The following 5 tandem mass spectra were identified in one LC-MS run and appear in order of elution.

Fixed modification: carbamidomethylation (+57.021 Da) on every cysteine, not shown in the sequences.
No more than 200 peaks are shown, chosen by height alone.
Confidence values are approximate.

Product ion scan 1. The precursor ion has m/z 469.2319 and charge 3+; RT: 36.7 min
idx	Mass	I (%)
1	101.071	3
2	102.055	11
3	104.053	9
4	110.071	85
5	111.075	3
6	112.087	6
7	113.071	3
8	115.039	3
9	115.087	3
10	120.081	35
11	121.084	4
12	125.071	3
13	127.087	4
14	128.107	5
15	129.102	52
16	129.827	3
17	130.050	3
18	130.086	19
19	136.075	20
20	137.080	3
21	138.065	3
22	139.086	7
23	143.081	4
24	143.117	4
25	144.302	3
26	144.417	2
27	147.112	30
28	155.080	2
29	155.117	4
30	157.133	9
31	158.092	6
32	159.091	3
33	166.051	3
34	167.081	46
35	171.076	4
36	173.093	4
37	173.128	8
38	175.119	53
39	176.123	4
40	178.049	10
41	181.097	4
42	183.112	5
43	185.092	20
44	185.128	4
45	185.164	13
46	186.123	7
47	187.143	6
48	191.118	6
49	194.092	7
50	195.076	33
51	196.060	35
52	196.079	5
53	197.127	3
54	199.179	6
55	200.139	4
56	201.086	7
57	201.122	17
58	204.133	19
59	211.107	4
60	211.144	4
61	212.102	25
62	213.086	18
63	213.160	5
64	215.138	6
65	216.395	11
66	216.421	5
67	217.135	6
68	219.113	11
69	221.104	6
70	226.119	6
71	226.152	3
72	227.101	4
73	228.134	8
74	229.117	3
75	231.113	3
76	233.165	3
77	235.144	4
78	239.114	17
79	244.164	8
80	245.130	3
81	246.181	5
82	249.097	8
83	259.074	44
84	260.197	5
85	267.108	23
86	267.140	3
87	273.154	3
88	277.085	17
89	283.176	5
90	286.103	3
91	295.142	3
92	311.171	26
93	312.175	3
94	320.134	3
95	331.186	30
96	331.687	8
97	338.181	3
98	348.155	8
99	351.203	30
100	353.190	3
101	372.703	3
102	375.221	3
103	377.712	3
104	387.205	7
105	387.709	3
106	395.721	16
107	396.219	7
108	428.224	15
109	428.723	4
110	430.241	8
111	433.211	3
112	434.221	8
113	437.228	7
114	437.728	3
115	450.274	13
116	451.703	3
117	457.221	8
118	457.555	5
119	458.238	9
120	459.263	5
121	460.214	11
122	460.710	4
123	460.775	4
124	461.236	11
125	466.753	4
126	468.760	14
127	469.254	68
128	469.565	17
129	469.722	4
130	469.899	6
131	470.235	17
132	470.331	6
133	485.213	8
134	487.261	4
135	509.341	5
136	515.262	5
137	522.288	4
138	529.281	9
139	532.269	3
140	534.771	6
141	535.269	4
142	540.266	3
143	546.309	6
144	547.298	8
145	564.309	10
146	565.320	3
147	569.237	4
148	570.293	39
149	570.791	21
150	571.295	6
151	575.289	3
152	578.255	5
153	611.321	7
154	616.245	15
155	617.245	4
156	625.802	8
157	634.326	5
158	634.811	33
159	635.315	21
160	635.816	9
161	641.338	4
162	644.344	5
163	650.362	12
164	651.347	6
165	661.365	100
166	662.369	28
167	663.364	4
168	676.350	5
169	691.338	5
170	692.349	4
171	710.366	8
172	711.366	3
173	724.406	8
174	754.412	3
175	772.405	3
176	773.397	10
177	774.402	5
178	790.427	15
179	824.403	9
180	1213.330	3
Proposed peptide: HEAFMPFSAGRR (confidence 0.99)
From protein: Cytochrome P450 2D26 (Cyp2d26, Q8CIM7) | Organism: Mus musculus | Residues the ladder does not order: P6-F7, S8-R11
Labelled peaks: E immonium at 102.055, M immonium at 104.053, H immonium at 110.071, H immonium iso1 at 111.075, R-NH3 immonium at 112.087, F immonium at 120.081, F immonium iso1 at 121.084, y1-NH3 at 158.092, y1 at 175.119, y1 iso1 at 176.123, a2 at 239.114, b2-H2O at 249.097, b2 at 267.108, b3-H2O at 320.134, y6-H2O++ at 338.181, b6-H2O++ at 348.155, y7-NH3++ at 387.205, y7-NH3++ iso1 at 387.709, y7++ at 395.721, y7++ iso1 at 396.219, a4 at 457.221, internal PFSAG at 460.214, y8++ at 461.236, b4 at 485.213, y5-NH3 at 529.281, y9++ at 534.771, y9++ iso1 at 535.269, y5 at 546.309, y10++ at 570.293, y10++ iso1 at 570.791, y10++ iso2 at 571.295, b5 at 616.245, b5 iso1 at 617.245, y11-H2O++ at 625.802, y11++ at 634.811, y11++ iso1 at 635.315, y11++ iso2 at 635.816, y6-NH3 at 676.350, y7-NH3 at 773.397, y7-NH3 iso1 at 774.402, y7 at 790.427

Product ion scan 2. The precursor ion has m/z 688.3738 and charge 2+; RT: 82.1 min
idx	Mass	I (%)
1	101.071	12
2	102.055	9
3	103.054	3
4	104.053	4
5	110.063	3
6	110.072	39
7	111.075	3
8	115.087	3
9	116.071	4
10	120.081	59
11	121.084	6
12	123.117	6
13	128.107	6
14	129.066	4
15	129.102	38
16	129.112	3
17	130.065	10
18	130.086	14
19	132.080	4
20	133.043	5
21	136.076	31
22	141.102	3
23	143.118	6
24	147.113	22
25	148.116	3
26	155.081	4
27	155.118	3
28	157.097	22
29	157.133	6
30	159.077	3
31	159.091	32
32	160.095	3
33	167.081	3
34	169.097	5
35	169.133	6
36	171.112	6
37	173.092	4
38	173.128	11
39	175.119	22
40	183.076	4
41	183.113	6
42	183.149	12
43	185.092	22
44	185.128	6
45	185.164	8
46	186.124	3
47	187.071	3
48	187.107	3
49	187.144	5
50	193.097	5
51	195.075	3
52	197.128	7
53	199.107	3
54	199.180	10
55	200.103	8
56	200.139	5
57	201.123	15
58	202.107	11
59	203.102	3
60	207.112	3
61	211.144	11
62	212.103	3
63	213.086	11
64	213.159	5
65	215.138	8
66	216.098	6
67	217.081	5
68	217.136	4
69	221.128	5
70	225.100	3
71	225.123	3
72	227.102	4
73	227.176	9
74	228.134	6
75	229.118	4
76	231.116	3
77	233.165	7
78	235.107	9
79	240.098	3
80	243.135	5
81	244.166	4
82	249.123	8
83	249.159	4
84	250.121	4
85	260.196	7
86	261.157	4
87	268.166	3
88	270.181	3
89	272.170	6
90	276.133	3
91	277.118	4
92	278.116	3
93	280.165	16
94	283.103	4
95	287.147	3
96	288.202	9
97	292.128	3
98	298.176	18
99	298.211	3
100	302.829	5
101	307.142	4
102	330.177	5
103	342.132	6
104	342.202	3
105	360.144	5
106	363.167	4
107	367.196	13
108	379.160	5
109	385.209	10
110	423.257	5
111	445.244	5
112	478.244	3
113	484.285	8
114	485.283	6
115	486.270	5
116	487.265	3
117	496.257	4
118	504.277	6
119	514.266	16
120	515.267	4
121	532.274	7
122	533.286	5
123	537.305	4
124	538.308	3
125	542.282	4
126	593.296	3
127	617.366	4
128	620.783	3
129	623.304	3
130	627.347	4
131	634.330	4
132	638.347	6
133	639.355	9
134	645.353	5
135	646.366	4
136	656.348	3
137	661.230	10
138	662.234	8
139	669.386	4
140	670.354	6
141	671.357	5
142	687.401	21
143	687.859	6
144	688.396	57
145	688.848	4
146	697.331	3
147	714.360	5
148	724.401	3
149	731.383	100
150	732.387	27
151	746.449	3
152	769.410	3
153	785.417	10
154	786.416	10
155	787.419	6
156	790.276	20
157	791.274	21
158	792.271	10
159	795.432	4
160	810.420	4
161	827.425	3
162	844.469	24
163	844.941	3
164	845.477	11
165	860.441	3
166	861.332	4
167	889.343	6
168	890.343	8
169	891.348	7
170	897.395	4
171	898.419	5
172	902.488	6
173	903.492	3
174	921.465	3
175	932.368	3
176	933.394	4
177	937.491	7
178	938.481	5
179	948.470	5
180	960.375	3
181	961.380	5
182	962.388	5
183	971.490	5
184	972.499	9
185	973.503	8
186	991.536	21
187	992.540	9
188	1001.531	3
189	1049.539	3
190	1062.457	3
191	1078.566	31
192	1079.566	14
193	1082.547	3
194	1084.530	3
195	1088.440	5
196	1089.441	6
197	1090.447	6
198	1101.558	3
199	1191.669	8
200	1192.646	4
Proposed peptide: SPLSFIPFSAGPR (confidence 0.99)
From protein: Cytochrome P450, family 4, subfamily f, polypeptide 40 (Cyp4f40, G3UW81) | Organism: Mus musculus | Residues the ladder does not order: S1-P2, S9-G11
Labelled peaks: F immonium at 120.081, F immonium iso1 at 121.084, R immonium at 129.112, a2 at 157.097, b2-H2O at 167.081, y1 at 175.119, b2 at 185.092, internal SAG at 216.098, a3 at 270.181, y2 at 272.170, b3-H2O at 280.165, b3 at 298.176, internal FSAG at 363.167, b4-H2O at 367.196, b4 at 385.209, internal PLSF at 445.244, y5 at 487.265, a5 at 504.277, b5-H2O at 514.266, b5-H2O iso1 at 515.267, b5 at 532.274, a6 at 617.366, b6-H2O at 627.347, y6 at 634.330, b6 at 645.353, y7-NH3 at 714.360, b7-H2O at 724.401, y7 at 731.383, y7 iso1 at 732.387, y8 at 844.469, y8 iso1 at 845.477, y9 at 991.536, y9 iso1 at 992.540, y10 at 1078.566, y10 iso1 at 1079.566
Probably mixed in: GRDCGDEVAQWFTNYLK (3+, m/z 686.98): y1 at 147.113, y2 at 260.196, y3 at 423.257, y4 at 537.305, y5 at 638.347, b6 at 661.230, y6 at 785.417, b7 at 790.276, b8 at 889.343, b10 at 1088.440

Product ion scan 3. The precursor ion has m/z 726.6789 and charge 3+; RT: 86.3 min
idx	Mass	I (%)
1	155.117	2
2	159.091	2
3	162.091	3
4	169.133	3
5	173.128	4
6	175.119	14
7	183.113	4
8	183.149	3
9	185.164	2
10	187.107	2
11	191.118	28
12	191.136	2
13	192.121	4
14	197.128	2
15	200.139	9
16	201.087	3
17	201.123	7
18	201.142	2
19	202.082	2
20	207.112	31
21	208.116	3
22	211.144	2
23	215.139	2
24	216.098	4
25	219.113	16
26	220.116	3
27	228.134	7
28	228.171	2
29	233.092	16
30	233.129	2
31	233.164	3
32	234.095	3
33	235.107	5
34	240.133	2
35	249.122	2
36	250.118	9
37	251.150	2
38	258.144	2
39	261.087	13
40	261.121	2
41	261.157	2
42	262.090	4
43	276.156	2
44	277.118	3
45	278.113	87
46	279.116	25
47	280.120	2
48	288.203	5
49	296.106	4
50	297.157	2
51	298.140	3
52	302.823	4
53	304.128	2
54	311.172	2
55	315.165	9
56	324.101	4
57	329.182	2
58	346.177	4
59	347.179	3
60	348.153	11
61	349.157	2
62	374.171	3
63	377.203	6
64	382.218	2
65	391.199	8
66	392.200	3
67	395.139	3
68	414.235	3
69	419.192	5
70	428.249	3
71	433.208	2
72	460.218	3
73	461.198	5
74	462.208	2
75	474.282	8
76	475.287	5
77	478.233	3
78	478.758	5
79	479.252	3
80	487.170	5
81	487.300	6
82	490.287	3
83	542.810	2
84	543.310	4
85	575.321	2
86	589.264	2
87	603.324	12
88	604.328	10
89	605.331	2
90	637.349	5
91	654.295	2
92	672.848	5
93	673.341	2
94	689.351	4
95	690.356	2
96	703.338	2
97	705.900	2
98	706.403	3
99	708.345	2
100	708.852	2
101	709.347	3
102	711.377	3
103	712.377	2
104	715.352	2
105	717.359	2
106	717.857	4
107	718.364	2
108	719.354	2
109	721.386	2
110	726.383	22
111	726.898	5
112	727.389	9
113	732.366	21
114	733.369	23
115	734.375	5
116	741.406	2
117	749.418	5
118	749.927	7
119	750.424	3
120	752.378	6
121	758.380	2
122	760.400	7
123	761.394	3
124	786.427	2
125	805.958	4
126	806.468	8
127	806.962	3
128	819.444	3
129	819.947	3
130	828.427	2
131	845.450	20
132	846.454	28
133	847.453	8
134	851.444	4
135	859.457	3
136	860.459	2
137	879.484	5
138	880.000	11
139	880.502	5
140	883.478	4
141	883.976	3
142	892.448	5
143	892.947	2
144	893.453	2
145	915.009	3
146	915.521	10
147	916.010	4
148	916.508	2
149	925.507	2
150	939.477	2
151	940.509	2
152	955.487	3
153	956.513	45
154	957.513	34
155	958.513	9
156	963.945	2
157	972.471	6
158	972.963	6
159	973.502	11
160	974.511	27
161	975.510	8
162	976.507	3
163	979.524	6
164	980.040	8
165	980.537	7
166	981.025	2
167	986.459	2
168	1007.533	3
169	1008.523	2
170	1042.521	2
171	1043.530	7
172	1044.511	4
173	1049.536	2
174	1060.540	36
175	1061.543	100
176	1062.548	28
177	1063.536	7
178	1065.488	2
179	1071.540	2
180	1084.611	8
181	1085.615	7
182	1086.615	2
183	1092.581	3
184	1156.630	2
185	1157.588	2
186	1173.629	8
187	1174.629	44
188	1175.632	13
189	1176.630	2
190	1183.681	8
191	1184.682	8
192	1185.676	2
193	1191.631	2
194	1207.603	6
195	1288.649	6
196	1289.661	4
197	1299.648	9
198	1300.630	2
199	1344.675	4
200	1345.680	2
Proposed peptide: SFCYYLHDLQVDFLTEK (confidence 0.90)
From protein: Apoptotic protease-activating factor 1 (Apaf1, O88879) | Organism: Mus musculus | Residues the ladder does not order: S1-F2, Y4-L6, E16-K17
Labelled peaks: a2 at 207.112, a2 iso1 at 208.116, b2 at 235.107, y2-H2O at 258.144, y2 at 276.156, y3 at 377.203, b3 at 395.139, y4 at 490.287, y5 at 637.349, y11++ at 672.848, y6 at 752.378, y7 at 851.444, y14++ at 892.448, y14++ iso1 at 892.947, y14++ iso2 at 893.453, y15-NH3++ at 963.945, y15++ at 972.471, y8 at 979.524, y9 at 1092.581, y10 at 1207.603, y11 at 1344.675, y11 iso1 at 1345.680
Probably mixed in: AFEAFLSNIVKPVASDIQAR (3+, m/z 726.06): y1 at 175.119, b2 at 219.113, b3 at 348.153, b4 at 419.192, y4 at 487.300, y8 at 859.457, y9 at 956.513, y10 at 1084.611, y11 at 1183.681

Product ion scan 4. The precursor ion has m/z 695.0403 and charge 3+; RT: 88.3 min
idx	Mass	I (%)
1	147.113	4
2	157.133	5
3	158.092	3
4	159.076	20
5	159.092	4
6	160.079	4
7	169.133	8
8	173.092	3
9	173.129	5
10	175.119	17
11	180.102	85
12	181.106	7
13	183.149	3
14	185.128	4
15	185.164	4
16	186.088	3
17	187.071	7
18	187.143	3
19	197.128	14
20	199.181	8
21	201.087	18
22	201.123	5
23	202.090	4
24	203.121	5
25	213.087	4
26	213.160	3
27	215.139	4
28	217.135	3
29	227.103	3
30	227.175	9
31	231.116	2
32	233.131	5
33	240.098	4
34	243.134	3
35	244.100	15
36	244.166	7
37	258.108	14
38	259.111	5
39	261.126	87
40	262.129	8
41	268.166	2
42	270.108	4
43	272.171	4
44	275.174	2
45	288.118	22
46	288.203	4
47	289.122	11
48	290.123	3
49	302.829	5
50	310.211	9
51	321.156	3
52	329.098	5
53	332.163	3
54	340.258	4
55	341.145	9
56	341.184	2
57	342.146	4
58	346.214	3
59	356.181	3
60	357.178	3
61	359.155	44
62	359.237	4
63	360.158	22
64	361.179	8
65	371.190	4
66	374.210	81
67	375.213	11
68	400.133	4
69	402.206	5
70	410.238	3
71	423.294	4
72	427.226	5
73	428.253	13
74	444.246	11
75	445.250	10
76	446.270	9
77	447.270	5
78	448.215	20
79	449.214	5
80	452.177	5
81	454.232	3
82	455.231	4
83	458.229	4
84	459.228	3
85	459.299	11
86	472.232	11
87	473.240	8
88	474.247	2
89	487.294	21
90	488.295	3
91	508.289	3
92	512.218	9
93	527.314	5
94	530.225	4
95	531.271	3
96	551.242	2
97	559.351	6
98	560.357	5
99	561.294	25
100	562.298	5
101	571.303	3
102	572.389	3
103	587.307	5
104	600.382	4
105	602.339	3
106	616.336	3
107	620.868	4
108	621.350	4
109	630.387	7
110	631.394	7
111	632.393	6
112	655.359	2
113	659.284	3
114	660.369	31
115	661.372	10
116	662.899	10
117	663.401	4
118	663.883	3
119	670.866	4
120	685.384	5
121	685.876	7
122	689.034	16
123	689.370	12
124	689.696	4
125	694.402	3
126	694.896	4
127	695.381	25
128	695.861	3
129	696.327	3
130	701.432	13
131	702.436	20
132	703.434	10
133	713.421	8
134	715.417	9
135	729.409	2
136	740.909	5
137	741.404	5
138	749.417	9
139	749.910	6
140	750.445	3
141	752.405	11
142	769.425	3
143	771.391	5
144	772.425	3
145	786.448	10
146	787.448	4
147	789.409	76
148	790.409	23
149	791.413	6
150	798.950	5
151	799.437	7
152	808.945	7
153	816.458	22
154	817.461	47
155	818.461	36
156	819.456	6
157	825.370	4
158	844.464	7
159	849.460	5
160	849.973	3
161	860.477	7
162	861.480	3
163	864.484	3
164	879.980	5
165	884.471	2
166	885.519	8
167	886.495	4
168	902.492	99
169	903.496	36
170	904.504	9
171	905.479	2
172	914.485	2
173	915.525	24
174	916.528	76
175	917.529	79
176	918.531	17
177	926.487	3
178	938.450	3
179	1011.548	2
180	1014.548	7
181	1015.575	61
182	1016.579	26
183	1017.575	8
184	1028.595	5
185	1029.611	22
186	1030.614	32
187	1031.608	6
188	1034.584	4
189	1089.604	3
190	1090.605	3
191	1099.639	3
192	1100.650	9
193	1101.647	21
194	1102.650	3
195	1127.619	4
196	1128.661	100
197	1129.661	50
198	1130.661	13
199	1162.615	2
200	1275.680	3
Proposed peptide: QGAETVQELLEVAKDSIPR (confidence 0.90)
From protein: Ectonucleoside triphosphate diphosphohydrolase 5 (Entpd5, Q9WUZ9) | Organism: Mus musculus | Residues the ladder does not order: Q1-G2, A3-E4, D15-I17
Labelled peaks: a2 at 158.092, y1 at 175.119, b2 at 186.088, b3-NH3 at 240.098, y2 at 272.171, y5 at 587.307, y11++ at 620.868, y12++ at 685.384, precursor-H2O+++ at 689.034, precursor-H2O+++ iso1 at 689.370, y6 at 715.417, y13-NH3++ at 740.909, y13++ at 749.417, y7-NH3 at 769.425, y7 at 786.448, y7 iso1 at 787.448, y14++ at 798.950, b8-H2O at 825.370, y15++ at 849.460, y8 at 885.519, y16-NH3++ at 905.479, b9-H2O at 938.450, y9 at 1014.548, y10 at 1127.619
Probably mixed in: TGEAIVDAALSALR (2+, m/z 693.88): b2 at 159.076, b3 at 288.118, y2 at 288.203, b4 at 359.155, y3 at 359.237, y4 at 446.270, y5 at 559.351, b6 at 571.303, y7 at 701.432, y8 at 816.458, y9 at 915.525, y11 at 1099.639

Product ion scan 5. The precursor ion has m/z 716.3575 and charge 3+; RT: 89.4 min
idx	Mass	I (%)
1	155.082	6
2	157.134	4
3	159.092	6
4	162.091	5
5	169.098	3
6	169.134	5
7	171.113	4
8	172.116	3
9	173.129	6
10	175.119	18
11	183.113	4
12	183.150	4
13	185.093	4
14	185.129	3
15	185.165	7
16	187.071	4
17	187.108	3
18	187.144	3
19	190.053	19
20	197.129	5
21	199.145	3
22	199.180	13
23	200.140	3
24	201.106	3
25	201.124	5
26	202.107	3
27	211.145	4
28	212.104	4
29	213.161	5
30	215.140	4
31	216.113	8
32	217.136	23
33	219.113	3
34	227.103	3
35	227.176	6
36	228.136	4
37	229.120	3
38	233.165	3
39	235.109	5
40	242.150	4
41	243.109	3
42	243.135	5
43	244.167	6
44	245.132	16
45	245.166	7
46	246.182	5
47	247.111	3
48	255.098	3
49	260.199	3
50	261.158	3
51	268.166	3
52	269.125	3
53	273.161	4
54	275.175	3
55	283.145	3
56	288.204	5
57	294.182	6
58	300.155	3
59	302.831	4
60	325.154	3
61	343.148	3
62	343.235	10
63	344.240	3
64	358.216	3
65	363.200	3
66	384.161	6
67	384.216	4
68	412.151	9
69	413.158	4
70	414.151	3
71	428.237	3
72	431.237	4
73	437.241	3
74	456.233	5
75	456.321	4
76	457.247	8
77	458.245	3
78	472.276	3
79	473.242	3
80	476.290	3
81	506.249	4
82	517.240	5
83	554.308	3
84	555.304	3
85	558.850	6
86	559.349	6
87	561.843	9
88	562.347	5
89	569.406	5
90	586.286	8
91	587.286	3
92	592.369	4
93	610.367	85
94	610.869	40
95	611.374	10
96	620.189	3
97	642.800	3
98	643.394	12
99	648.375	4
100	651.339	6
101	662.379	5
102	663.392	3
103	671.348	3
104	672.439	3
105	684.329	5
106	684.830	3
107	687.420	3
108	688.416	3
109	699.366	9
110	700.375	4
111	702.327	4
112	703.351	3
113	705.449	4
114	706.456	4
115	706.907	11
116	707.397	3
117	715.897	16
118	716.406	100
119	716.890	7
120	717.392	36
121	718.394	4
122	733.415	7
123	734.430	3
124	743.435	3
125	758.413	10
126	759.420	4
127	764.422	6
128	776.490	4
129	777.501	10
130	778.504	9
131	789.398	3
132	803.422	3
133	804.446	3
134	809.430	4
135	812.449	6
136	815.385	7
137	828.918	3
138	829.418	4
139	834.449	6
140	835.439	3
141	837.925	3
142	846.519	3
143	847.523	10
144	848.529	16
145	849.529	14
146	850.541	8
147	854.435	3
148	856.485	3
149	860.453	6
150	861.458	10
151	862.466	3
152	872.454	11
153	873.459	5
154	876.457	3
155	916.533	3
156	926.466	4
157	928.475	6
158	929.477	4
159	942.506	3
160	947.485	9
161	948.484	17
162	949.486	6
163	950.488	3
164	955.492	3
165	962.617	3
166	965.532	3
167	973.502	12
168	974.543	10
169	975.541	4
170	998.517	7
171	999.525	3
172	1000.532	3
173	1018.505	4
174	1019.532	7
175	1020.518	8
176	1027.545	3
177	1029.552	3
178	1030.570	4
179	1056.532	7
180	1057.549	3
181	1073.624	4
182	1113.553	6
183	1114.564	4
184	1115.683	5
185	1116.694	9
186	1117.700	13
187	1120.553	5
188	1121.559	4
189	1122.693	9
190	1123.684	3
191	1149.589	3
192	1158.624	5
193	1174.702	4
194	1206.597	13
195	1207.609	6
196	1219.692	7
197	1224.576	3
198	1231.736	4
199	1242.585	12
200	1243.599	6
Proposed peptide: MLLDPMGGIVM[+15.9949]TNDGNAILR (confidence 0.98)
From protein: T-complex protein 1 subunit gamma (Cct3, P80318) | Organism: Mus musculus | Residues the ladder does not order: M1-L2, M6-G8, G15-I18
Labelled peaks: y1 at 175.119, a2 at 217.136, b2 at 245.132, y2 at 288.204, b3 at 358.216, b4 at 473.242, y6 at 643.394, y7 at 758.413, y7 iso1 at 759.420, y15++ at 789.398, b8 at 815.385, y16-H2O++ at 828.918, y16-NH3++ at 829.418, y16++ at 837.925, y8-H2O at 854.435, y8 at 872.454, y8 iso1 at 873.459, b9 at 928.475, b9 iso1 at 929.477, y9-H2O at 955.492, y9 at 973.502, b10 at 1027.545, y10 at 1120.553, y10 iso1 at 1121.559

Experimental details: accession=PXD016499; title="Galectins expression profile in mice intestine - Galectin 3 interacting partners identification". Origin (species): Mus musculus. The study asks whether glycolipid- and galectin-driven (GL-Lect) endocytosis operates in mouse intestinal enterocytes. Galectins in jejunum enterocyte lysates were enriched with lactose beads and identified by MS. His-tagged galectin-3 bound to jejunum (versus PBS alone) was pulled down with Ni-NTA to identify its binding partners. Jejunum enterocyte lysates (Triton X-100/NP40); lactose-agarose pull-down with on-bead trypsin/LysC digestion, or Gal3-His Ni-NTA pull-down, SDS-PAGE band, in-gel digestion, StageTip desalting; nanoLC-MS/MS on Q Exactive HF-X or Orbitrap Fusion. Sample details: strain: C57BL/6; material: jejunum enterocytes. Enzyme used for proteolysis: trypsin. Fragmentation | HCD.